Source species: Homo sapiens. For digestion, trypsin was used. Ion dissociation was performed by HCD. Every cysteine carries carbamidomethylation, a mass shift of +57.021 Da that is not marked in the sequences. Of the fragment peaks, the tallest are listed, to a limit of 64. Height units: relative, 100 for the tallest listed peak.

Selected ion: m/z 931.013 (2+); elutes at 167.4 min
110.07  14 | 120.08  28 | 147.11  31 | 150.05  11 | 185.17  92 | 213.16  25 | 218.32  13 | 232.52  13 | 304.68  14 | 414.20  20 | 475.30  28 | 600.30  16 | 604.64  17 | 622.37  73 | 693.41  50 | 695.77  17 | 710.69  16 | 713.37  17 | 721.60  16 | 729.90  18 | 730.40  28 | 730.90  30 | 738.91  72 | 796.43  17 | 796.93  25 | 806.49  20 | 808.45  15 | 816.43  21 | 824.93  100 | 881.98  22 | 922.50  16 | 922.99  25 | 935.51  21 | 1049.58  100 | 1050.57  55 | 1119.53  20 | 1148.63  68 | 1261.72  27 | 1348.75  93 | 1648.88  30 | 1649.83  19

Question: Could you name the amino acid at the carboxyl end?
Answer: Residue: lysine (K).

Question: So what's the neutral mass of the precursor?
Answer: In daltons, 1860.011, from (m/z − 1.00728) × 2.

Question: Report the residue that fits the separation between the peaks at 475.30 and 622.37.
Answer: A difference of 147.07 is observed; it matches phenylalanine (F), residue mass 147.07.

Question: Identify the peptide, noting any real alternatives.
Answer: VIGN[Deamidated]QSLVNELAFTARK 95%; or VIGNQ[Deamidated]SLVNELAFTARK 5%

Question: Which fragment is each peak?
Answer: y15++ (824.93); y9+ (1049.58); y12+ (1348.75); a2+ (185.17); y5+ (622.37); y13++ (738.91); y10+ (1148.63); y6+ (693.41); y1+ (147.11); y15+ (1648.88); imm(F) (120.08); y13-NH3++ (730.40); y4+ (475.30); y11+ (1261.72); b2+ (213.16); y14++ isotope (796.93); prec-NH3++ isotope (922.99); y15-NH3++ (816.43); y8+ (935.51); internal IGN[Deamidated]Q (414.20); y7+ (806.49); y13-H2O++ (729.90); y14++ (796.43); b7+ (713.37); prec-NH3++ (922.50); b6+ (600.30)